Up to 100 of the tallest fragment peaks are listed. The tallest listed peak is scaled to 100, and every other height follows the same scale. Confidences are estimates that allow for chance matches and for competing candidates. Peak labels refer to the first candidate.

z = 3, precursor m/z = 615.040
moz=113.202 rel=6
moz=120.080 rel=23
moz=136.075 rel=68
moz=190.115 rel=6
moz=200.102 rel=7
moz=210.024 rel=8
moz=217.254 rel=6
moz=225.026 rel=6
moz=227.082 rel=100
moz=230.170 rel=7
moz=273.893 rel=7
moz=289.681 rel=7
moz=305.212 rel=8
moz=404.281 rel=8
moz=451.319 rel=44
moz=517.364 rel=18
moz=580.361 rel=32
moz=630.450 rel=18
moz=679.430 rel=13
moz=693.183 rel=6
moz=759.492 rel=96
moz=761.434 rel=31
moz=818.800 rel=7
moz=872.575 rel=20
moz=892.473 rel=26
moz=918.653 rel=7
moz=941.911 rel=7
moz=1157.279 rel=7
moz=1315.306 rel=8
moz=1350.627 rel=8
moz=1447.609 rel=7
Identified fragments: 451.319 y1+ | 580.361 y2+ | 679.430 y3+ | 404.281 b1+ | 517.364 b2+ | 630.450 b3+ | 759.492 b4+ | 872.575 b5+ | 136.075 immonium Y | 305.212 intact tag
Rank 1: [+304.2071]-VLLELYEVEK[+304.2071]
Estimated confidence: 99%
Modifications: a TMTpro tag on the N-terminus and a TMTpro tag on K10 | Theoretical neutral mass: 1842.0999 Da | Bonds covered: 8 of 9 | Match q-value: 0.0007 | Residues whose order the peaks leave open: Y6-E7

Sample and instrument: The peptides come from proteins digested with trypsin. Instrument for these spectra: Orbitrap Exploris 480. Note that fragments of known charge are reported as if singly charged.